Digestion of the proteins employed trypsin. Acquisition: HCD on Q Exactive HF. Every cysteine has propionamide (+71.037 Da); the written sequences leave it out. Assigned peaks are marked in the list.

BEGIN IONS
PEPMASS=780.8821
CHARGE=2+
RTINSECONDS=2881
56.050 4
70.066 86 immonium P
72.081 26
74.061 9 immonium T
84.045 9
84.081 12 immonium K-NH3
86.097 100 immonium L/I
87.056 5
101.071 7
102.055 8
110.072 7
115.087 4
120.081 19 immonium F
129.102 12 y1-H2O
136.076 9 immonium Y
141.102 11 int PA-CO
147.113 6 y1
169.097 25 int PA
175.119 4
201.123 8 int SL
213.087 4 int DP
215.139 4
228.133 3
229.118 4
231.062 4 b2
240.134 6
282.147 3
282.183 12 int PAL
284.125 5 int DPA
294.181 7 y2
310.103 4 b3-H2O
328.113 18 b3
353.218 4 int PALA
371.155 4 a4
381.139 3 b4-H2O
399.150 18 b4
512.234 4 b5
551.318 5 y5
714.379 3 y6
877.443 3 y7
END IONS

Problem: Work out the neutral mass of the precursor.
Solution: Computed: 1559.750 Da. Method: (m/z − 1.00728) × 2.

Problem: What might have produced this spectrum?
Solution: DDPALATYYGSLFK
Est. probability: 99%